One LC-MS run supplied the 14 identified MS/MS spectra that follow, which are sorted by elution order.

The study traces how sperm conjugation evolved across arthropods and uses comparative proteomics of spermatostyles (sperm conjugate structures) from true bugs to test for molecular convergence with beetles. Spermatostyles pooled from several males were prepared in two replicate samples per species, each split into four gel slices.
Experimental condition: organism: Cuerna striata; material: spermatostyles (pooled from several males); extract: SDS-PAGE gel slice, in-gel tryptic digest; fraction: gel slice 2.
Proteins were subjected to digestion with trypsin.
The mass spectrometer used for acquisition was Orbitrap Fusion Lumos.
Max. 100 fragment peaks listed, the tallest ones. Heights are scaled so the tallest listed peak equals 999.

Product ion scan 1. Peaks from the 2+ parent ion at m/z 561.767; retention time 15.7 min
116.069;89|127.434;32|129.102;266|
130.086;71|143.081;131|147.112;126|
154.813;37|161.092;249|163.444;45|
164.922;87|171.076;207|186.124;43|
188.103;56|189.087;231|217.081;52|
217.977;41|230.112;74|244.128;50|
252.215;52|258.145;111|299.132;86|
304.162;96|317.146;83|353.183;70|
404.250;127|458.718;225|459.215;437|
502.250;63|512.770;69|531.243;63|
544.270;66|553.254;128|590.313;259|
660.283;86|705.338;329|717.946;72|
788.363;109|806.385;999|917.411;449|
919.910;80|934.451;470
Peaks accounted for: y1-H2O+ (129.102), y1-NH3+ (130.086), y1+ (147.112), a2+ (161.092), b2-H2O+ (171.076), b2+ (189.087), internal TD (217.081), internal TQ (230.112), internal DK (244.128), y2-H2O+ (258.145), b3-H2O+ (299.132), b3+ (317.146), y3+ (404.250), y8-H2O++ (458.718), y8-NH3++ (459.215), y4-NH3+ (502.250), precursor-NH3++ (553.254), y5+ (590.313), y6+ (705.338), y7+ (806.385), y8-NH3+ (917.411), y8+ (934.451)
Proposed sequence: STQTDADKEK, near certain, 99%
Calculated mass: 1121.5200 Da
Matched intensity: 79%

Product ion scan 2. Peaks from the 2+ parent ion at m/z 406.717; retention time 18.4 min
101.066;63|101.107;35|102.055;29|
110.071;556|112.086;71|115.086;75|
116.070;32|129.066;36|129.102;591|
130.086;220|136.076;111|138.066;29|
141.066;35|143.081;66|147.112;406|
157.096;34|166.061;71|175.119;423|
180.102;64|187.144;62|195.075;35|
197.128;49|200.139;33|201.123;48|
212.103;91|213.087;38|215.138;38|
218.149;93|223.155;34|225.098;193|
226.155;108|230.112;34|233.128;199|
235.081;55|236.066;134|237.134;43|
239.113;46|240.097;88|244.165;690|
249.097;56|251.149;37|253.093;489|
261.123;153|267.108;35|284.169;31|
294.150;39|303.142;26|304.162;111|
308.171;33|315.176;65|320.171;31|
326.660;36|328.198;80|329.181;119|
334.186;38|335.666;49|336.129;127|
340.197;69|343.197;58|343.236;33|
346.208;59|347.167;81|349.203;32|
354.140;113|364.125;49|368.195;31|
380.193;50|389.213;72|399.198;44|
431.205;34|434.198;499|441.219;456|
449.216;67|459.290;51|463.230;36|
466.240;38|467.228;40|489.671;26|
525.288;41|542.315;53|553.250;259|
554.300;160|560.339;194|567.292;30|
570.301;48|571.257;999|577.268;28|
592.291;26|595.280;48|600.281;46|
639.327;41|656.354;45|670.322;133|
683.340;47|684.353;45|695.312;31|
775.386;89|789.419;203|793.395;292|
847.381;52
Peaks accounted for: imm. K (101.107), imm. H (110.071), y1-H2O+ (129.102), y1-NH3+ (130.086), y1+ (147.112), y2-H2O+ (200.139), y2-NH3+ (201.123), y2+ (218.149), a2+ (225.098), b2-H2O+ (235.081), b2+ (253.093), y3-H2O+ (328.198), y3-NH3+ (329.181), b3-H2O+ (336.129), y6-H2O++ (340.197), internal TIQ (343.197), y3+ (346.208), y6++ (349.203), b3+ (354.140), b4-H2O+ (449.216), y4+ (459.290), b4+ (467.228), y5+ (560.339), b5-H2O+ (577.268), b5+ (595.280)
Proposed sequence: DHTIQAK, near certain, 99%
Calculated mass: 811.4188 Da
Matched intensity: 33%

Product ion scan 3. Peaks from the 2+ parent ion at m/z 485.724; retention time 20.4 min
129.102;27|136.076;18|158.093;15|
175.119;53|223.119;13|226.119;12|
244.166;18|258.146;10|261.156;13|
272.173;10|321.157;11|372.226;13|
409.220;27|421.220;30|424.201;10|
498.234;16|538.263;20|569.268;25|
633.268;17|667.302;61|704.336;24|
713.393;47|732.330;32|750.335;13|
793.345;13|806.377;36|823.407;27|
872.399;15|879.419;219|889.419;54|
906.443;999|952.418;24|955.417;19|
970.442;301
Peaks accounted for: imm. Y (136.076), y1-NH3+ (158.093), y1+ (175.119), y2-NH3+ (321.157), y3+ (409.220), b4-CH4SO+ (498.234), y4+ (538.263), b5-CH4SO+ (569.268), b5+ (633.268), y5+ (667.302), b6-CH4SO+ (732.330), y6-NH3+ (806.377), y6+ (823.407), precursor+ (970.442)
Proposed sequence: M[+15.9949]REEAYR, very likely, 90%
Calculated mass: 969.4338 Da
Matched intensity: 29%

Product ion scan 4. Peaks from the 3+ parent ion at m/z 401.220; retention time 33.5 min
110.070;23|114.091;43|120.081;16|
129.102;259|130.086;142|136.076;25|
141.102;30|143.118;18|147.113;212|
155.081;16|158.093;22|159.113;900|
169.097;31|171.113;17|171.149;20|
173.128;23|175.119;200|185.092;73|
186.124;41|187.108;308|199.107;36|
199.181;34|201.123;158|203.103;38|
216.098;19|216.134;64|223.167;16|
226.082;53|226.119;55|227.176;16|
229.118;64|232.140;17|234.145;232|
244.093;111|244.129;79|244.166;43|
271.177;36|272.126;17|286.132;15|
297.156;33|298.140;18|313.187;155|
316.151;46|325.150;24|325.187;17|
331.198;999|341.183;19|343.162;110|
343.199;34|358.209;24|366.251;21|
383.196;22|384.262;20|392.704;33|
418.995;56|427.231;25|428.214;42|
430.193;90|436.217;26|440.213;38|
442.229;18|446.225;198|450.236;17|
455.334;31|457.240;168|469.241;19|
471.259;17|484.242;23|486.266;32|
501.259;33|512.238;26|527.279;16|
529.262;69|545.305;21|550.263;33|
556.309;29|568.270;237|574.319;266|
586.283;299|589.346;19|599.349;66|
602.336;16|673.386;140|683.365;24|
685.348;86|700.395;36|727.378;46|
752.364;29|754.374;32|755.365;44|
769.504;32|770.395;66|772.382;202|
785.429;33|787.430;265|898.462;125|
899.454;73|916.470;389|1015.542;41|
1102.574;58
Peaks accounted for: y1-H2O+ (129.102), y1-NH3+ (130.086), y1+ (147.113), a2+ (159.113), b2-H2O+ (169.097), internal PS (185.092), b2+ (187.108), internal VE-CO (201.123), internal EN-CO (216.098), y2-H2O+ (216.134), internal EN-H2O (226.082), internal VE (229.118), y2+ (234.145), internal EN (244.093), internal KD (244.129), internal SVE-H2O (298.140), y3-H2O+ (313.187), internal SVE (316.151), internal VEN-H2O (325.150), y3+ (331.198), internal KDP (341.183), internal VEN (343.162), internal VKD (343.199), y4-H2O+ (428.214), internal SVEN (430.193), internal VENV (442.229), y4+ (446.225), internal NVKD (457.240), internal ENVK (471.259), b5-NH3+ (512.238), b5+ (529.262), y5-H2O+ (556.309), y5+ (574.319), y6+ (673.386), y7+ (787.430), y8-H2O+ (898.462), y8-NH3+ (899.454), y8+ (916.470), y9+ (1015.542), y10+ (1102.574)
Proposed sequence: VSVENVKDPSK, near certain, 99%
Calculated mass: 1200.6350 Da
Matched intensity: 70%

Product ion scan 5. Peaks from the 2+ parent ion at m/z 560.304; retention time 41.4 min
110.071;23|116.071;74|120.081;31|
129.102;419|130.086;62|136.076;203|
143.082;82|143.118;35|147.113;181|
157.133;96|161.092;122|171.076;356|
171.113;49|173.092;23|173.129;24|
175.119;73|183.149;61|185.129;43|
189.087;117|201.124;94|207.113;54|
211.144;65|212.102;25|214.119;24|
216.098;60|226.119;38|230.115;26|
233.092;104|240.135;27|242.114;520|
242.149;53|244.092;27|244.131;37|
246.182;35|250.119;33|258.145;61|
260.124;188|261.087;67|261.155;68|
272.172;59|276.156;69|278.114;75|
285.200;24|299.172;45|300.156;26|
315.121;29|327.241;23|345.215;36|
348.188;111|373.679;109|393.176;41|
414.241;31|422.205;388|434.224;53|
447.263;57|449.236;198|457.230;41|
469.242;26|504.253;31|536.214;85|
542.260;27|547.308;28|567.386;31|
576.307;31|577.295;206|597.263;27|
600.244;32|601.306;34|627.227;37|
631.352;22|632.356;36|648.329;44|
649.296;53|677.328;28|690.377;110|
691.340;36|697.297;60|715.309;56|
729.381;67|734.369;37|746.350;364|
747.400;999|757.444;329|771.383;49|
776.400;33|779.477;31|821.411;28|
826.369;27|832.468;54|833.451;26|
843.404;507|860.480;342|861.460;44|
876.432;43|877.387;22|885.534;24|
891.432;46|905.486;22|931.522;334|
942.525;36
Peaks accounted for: y1-H2O+ (129.102), y1-NH3+ (130.086), internal LG-CO (143.118), y1+ (147.113), internal AL-CO (157.133), a2+ (161.092), b2-H2O+ (171.076), internal LG (171.113), internal TA (173.092), internal AL (185.129), b2+ (189.087), internal QT-H2O (212.102), internal QT (230.115), b3-H2O+ (242.114), internal IQ (242.149), y2-NH3+ (244.131), b3+ (260.124), y2+ (261.155), internal GIQ (299.172), y3+ (348.188), y4+ (449.236), y5+ (577.295), y6+ (690.377), y7+ (747.400), y8+ (860.480), y9+ (931.522)
Proposed sequence: STALGIQTSNK, near certain, 99%
Calculated mass: 1118.5932 Da
Matched intensity: 50%
Likely co-fragmented peptide: YNPPINC[+57.0215]DK (2+), giving b2+ (278.114), y4+ (536.214), y5+ (649.296), y6+ (746.350), y7+ (843.404)

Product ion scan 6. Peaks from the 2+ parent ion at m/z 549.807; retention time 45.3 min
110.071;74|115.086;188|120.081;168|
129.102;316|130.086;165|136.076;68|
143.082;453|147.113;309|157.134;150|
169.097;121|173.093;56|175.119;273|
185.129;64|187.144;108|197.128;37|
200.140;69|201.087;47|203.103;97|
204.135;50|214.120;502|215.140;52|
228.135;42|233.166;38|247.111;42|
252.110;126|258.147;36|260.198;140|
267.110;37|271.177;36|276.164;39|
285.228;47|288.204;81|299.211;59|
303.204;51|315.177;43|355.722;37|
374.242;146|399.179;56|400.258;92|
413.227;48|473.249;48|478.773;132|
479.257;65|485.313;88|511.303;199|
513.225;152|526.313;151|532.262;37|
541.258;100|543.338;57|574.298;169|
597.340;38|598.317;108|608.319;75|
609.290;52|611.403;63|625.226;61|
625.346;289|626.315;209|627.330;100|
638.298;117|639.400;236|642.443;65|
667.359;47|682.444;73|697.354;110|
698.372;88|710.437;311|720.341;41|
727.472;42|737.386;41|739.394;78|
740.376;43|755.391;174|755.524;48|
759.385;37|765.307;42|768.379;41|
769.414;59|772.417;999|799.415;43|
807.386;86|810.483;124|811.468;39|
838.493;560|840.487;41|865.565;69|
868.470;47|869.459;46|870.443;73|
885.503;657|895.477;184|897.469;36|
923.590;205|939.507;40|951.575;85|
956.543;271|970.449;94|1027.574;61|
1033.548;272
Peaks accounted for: imm. H (110.071), a2+ (115.086), imm. F (120.081), y1-H2O+ (129.102), y1-NH3+ (130.086), b2+ (143.082), y1+ (147.113), internal AL-CO (157.134), internal AL (185.129), internal NI-CO (200.140), b3+ (214.120), internal NI (228.135), internal NH (252.110), y2+ (260.198), y3+ (374.242), internal FNH (399.179), y8++ (478.773), y4+ (511.303), internal FNHN (513.225), y5-NH3+ (608.319), y5+ (625.346), y6-NH3+ (755.391), y6+ (772.417), y7-NH3+ (868.470), y7+ (885.503), y8-NH3+ (939.507), y8+ (956.543), y9+ (1027.574)
Proposed sequence: AAALFNHNIK, near certain, 99%
Calculated mass: 1097.5982 Da
Matched intensity: 49%
Likely co-fragmented peptide: RQQLIAQIK (2+), giving b3+ (413.227), b4+ (526.313), b5+ (639.400), b6+ (710.437), b7+ (838.493), b8+ (951.575)

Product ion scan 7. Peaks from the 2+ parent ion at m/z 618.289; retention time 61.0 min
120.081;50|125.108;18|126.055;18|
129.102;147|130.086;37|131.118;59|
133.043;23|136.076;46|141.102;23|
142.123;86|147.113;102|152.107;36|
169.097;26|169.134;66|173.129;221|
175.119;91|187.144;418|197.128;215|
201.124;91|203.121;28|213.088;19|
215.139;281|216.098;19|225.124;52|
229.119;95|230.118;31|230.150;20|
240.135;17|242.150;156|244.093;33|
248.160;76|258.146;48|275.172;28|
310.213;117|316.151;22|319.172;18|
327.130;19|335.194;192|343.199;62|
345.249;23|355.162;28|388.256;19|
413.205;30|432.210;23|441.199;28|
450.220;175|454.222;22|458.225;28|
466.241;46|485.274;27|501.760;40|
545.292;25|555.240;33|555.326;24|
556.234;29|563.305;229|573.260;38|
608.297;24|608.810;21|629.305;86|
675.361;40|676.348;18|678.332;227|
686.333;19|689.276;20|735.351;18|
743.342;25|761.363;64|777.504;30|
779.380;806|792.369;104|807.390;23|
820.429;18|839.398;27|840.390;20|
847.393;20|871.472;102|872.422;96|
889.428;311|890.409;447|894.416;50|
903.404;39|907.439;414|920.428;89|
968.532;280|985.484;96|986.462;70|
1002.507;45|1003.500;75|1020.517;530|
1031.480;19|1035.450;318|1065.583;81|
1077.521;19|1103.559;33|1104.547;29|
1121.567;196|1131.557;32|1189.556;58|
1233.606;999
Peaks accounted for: imm. F (120.081), imm. Y (136.076), a2+ (173.129), y1+ (175.119), b2+ (201.124), b3+ (316.151), y3+ (319.172), y4+ (466.241), y5+ (629.305), y6+ (792.369), y7-NH3+ (903.404), y7+ (920.428), y8+ (1035.450)
Proposed sequence: TVDQYYFGSR, very likely, 90%
Calculated mass: 1234.5619 Da
Matched intensity: 12%

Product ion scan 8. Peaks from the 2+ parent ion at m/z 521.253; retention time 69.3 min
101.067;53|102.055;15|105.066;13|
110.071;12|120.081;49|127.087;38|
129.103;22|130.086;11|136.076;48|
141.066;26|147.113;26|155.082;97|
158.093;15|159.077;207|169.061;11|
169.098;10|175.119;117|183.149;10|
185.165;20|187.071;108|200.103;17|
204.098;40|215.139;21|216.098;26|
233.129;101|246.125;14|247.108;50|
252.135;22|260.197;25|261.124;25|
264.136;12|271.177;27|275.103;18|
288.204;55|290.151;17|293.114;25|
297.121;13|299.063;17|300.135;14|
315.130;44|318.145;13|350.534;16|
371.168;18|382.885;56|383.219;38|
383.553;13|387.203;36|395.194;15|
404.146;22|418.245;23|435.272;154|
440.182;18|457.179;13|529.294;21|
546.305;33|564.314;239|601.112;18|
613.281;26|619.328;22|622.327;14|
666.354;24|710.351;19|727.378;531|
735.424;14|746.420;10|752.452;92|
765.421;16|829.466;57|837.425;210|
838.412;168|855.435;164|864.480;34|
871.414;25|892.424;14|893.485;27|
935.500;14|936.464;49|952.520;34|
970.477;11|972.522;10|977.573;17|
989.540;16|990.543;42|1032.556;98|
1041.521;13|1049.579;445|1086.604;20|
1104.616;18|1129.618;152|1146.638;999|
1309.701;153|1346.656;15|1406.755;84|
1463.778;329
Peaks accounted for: imm. E (102.055), imm. F (120.081), imm. Y (136.076), y1-NH3+ (158.093), a2+ (159.077), b2-H2O+ (169.061), y1+ (175.119), b2+ (187.071), y2-NH3+ (271.177), y2+ (288.204), b3-H2O+ (297.121), b3+ (315.130), y3-NH3+ (418.245), y3+ (435.272), internal YEF (440.182), y4-H2O+ (546.305), y4+ (564.314), y5-NH3+ (710.351), y5+ (727.378), y6-H2O+ (837.425), y6-NH3+ (838.412), y6+ (855.435)
Proposed sequence: DAQYEFLR, near certain, 99%
Calculated mass: 1040.4927 Da
Matched intensity: 36%

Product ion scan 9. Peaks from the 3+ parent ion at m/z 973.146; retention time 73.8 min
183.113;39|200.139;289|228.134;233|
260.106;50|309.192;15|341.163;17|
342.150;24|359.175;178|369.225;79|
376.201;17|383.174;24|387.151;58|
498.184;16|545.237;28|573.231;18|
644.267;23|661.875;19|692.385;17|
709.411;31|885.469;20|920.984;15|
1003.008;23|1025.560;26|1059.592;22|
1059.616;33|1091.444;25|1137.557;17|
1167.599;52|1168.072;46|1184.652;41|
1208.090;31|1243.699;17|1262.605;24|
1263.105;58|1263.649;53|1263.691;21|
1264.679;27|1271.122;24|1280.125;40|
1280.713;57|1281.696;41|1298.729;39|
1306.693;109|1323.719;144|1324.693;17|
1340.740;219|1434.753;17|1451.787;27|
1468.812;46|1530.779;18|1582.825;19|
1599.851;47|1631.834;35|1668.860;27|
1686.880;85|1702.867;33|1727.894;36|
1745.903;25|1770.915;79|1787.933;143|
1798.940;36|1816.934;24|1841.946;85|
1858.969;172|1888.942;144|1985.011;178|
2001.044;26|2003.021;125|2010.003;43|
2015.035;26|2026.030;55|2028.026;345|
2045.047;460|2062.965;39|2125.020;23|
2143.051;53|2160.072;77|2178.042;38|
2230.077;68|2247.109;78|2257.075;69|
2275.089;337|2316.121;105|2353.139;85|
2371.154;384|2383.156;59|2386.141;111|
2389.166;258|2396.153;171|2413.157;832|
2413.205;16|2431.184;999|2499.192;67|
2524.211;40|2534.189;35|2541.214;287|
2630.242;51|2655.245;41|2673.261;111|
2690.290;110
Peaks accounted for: a2+ (200.139), b2+ (228.134), internal MQ (260.106), b3-H2O+ (341.163), b3-NH3+ (342.150), b3+ (359.175), y3+ (369.225), internal PSSD (387.151), internal PSSDW (573.231), internal PSSDWA (644.267), y12-H2O++ (661.875), y6-NH3+ (692.385), y6+ (709.411), y16-H2O++ (885.469), y17-H2O++ (920.984), y9+ (1059.616), y11+ (1243.699), y23-H2O++ (1271.122), y23++ (1280.125), y12-NH3+ (1323.719), y13-NH3+ (1451.787), y13+ (1468.812), y14-NH3+ (1582.825), y14+ (1599.851), y15-H2O+ (1668.860), y15+ (1686.880), y16-NH3+ (1770.915), y16+ (1787.933), y17-NH3+ (1841.946), y17+ (1858.969), y18-NH3+ (2028.026), y18+ (2045.047), y19-NH3+ (2143.051), y19+ (2160.072), y20-NH3+ (2230.077), y20+ (2247.109), y21-H2O+ (2316.121), y22+ (2431.184), y24-NH3+ (2673.261), y24+ (2690.290)
Proposed sequence: NLMQPSSDWATSMQPPSPPRPSRPPR, near certain, 99%
Calculated mass: 2916.4123 Da
Matched intensity: 48%

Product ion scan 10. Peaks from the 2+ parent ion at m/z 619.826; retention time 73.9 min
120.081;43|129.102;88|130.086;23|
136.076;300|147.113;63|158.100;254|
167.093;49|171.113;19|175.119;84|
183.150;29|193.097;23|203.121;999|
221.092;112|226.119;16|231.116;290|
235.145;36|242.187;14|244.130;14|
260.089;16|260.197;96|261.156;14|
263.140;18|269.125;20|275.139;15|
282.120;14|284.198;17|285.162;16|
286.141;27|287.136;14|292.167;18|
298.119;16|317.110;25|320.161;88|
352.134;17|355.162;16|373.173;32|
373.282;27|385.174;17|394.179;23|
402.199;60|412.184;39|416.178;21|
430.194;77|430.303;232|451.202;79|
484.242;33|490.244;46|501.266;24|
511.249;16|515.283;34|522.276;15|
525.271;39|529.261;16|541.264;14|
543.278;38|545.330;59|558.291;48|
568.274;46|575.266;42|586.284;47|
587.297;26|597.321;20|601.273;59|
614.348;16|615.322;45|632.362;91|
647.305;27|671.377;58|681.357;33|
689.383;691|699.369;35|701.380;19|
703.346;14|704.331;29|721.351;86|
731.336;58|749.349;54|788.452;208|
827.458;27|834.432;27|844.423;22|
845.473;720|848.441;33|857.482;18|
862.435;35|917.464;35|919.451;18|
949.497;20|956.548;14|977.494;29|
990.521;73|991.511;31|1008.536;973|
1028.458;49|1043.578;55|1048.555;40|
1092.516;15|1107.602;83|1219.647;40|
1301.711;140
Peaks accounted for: y1-H2O+ (129.102), y1-NH3+ (130.086), imm. Y (136.076), y1+ (147.113), internal GL (171.113), internal YG-CO (193.097), a2+ (203.121), internal YG (221.092), internal VGS-H2O (226.119), b2+ (231.116), internal VY-CO (235.145), y2-H2O+ (242.187), internal VGS (244.130), internal GSD (260.089), y2+ (260.197), internal VY (263.140), internal GLL (284.198), internal DGL (286.141), internal GSDG (317.110), internal VYG (320.161), internal SDGL (373.173), y3+ (373.282), b3+ (394.179), y4+ (430.303), b4+ (451.202), y5+ (545.330), y6-H2O+ (614.348), y6+ (632.362), y7-H2O+ (671.377), y7+ (689.383), y8+ (788.452), y9-H2O+ (827.458), y9+ (845.473), y10-H2O+ (990.521), y10-NH3+ (991.511), y10+ (1008.536), y11+ (1107.602)
Proposed sequence: MVYGVGSDGLLK, near certain, 99%
Calculated mass: 1237.6377 Da
Matched intensity: 71%

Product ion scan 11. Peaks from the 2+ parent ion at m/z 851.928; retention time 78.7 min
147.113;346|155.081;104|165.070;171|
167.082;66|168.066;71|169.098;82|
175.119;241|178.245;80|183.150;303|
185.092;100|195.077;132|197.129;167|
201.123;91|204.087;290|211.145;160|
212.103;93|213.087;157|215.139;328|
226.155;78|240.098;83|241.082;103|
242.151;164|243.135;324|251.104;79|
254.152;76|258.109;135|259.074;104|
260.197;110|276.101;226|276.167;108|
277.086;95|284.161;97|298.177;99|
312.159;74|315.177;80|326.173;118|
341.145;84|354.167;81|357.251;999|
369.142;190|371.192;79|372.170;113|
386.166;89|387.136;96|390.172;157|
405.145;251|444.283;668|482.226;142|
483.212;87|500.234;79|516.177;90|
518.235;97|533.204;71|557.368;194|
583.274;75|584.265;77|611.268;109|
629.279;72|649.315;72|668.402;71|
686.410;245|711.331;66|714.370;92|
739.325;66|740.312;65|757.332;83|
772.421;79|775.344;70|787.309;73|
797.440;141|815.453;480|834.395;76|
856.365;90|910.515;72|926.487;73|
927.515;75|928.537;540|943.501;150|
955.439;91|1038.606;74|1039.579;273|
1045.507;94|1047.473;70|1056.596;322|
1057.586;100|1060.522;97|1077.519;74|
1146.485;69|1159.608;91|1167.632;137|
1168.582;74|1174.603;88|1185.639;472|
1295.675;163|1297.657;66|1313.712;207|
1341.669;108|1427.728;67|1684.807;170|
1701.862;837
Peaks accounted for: y1+ (147.113), internal SP-H2O (167.082), internal PI-CO (183.150), internal SP (185.092), internal LS (201.123), internal PI (211.145), a2+ (215.139), internal QE-H2O (240.098), internal QL (242.151), b2+ (243.135), internal QE (258.109), internal EM[+15.9949]-H2O (259.074), y2+ (260.197), internal M[+15.9949]Q (276.101), internal EM[+15.9949] (277.086), internal LSP (298.177), b3-CH4SO+ (326.173), y3+ (357.251), internal EQL (371.192), internal QEQ (386.166), internal EM[+15.9949]Q-H2O (387.136), b3+ (390.172), internal EM[+15.9949]Q (405.145), y4+ (444.283), internal EQLE (500.234), b4+ (518.235), internal M[+15.9949]QEQ (533.204), y5+ (557.368), b5-CH4SO+ (583.274), y6-H2O+ (668.402), y6+ (686.410), b6-CH4SO+ (711.331), y7-H2O+ (797.440), y7+ (815.453), y8+ (928.537), y9-NH3+ (1039.579), y9+ (1056.596), y10-H2O+ (1167.632), y10+ (1185.639)
Proposed sequence: LEM[+15.9949]QEQLEELSPIK, very likely, 90%
Calculated mass: 1701.8495 Da
Matched intensity: 55%

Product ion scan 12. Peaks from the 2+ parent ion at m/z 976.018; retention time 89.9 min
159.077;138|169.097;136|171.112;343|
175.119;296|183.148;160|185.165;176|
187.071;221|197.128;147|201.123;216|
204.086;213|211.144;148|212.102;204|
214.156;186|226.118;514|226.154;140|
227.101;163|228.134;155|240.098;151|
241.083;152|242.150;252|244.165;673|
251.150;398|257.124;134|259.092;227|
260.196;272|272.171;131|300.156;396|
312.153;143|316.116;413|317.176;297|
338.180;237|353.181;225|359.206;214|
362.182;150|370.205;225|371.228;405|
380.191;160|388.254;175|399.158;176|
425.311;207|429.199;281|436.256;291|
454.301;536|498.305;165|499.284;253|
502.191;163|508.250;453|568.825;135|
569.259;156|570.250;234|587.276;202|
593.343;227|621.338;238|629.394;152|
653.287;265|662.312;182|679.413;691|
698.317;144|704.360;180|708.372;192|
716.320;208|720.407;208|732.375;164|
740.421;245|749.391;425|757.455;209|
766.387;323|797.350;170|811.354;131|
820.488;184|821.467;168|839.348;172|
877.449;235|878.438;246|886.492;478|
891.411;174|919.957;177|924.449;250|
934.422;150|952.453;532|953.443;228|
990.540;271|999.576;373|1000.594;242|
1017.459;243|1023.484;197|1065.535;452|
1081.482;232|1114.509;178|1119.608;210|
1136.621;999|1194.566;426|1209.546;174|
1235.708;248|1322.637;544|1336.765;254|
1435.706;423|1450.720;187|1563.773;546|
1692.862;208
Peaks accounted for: b2+ (171.112), y2+ (260.196), b3+ (300.156), internal TVH (338.180), internal HLE-H2O (362.182), internal QLQ (370.205), y3-NH3+ (371.228), internal HLE (380.191), y3+ (388.254), b4+ (429.199), y4-H2O+ (498.305), y4-NH3+ (499.284), internal GEEW (502.191), internal HLEQ (508.250), y9++ (568.825), y5+ (629.394), b6-H2O+ (698.317), b6+ (716.320), y6-NH3+ (740.421), y6+ (757.455), y7+ (886.492), a8+ (924.449), b8+ (952.453), y8+ (999.576), b9+ (1065.535), y9-NH3+ (1119.608), y9+ (1136.621), b10+ (1194.566), y10+ (1235.708), b11+ (1322.637), y11+ (1336.765), b12+ (1435.706), b13+ (1563.773)
Proposed sequence: IGEEWTVHLEQLQQLK, near certain, 99%
Calculated mass: 1950.0211 Da
Matched intensity: 40%

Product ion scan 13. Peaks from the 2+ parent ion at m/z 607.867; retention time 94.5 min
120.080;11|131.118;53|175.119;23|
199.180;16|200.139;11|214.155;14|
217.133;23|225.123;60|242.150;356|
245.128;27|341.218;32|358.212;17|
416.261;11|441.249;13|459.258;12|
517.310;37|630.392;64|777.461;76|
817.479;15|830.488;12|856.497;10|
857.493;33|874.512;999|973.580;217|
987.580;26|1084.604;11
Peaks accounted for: imm. F (120.080), y1+ (175.119), a2+ (214.155), internal PF-CO (217.133), b2-NH3+ (225.123), b2+ (242.150), internal PF (245.128), b3+ (341.218), internal PFL (358.212), y3+ (416.261), internal PFLT (459.258), y4+ (517.310), y5+ (630.392), y6+ (777.461), y7-H2O+ (856.497), y7-NH3+ (857.493), y7+ (874.512), y8+ (973.580), y9-NH3+ (1084.604)
Proposed sequence: LQVPFLTLQR, near certain, 99%
Calculated mass: 1213.7183 Da
Matched intensity: 93%

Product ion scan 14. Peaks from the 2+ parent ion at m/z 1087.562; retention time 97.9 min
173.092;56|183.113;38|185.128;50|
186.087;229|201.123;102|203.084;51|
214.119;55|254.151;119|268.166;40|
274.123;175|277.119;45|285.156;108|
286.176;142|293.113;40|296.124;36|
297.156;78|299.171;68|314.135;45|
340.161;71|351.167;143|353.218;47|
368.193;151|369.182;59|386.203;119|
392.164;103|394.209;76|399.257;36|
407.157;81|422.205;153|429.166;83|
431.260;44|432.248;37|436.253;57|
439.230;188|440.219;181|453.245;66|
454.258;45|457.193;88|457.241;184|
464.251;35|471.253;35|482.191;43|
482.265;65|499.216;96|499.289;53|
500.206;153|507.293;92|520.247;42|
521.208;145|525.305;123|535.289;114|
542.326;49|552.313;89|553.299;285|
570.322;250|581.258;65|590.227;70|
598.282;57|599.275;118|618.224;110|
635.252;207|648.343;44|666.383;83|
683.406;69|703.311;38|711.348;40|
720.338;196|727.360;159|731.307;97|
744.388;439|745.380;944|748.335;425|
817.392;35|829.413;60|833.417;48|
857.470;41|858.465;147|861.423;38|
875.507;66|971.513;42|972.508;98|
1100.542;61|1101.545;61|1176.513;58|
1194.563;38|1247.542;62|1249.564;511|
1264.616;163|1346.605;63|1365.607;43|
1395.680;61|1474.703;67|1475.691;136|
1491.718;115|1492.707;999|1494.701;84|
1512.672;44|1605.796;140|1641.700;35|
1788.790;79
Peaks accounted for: b2+ (186.087), internal TAL-H2O (268.166), b3+ (285.156), internal TAL (286.176), internal PSE-H2O (296.124), internal PSE (314.135), b4-H2O+ (368.193), b4+ (386.203), internal PMY (392.164), internal TALL (399.257), internal YEN (407.157), y4+ (431.260), b5-H2O+ (439.230), b5-NH3+ (440.219), b5+ (457.241), internal PSENA (499.216), internal PMYE (521.208), a6+ (542.326), b6-H2O+ (552.313), b6-NH3+ (553.299), b6+ (570.322), internal PSENAV (598.282), internal PMYEN (635.252), b7-NH3+ (666.383), b7+ (683.406), y7-NH3+ (727.360), y7+ (744.388), internal PMYENL (748.335), y8+ (857.470), y9+ (971.513), y13-NH3+ (1474.703), y13+ (1491.718)
Proposed sequence: ANVTALLPMYENLPSENAVK, near certain, 99%
Calculated mass: 2173.1089 Da
Matched intensity: 37%